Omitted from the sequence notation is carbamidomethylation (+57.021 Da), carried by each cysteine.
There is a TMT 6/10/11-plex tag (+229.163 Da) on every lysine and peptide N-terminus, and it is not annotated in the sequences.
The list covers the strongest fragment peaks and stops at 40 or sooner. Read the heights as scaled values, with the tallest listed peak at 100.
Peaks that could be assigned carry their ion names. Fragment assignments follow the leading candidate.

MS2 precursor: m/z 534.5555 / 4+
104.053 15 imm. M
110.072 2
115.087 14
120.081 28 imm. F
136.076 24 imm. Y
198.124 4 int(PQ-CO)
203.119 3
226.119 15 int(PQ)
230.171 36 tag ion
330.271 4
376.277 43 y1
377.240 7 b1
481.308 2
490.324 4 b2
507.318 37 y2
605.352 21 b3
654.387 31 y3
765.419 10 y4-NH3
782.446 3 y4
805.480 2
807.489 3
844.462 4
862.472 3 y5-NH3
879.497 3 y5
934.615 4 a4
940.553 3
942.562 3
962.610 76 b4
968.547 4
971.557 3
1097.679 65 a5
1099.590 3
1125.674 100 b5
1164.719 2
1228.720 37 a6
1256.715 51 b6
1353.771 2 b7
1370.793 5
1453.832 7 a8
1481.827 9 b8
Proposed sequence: FLDKYMPQFMK
Est. probability: 99%
Formula: C93[13C]12H162N17[15N]3O22S2; Monoisotopic mass: 2134.1928 Da; Precursor mass error: +0.1 ppm; Backbone bonds with an ion: 10 of 10; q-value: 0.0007; From protein: Oligoribonuclease, mitochondrial (REXO2, Q9Y3B8); Protein positions: 150-160; Precursor neutral mass: 2134.193 Da; Order taken from the database: none

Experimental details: The sample is from Homo sapiens. Sample conditions: strain: iPSC line with NKX2-1 GFP and SFTPC tdTomato reporters; material: iPSC-derived alveolar epithelial type 2 cells; genotype: doxycycline-inducible KRAS G12D in AAVS1; extract: whole proteome; tmt mix: doxycycline vs vehicle. Proteins were digested with trypsin. Data acquired on Q Exactive HF-X. Note that fragments of known charge are reported as if singly charged.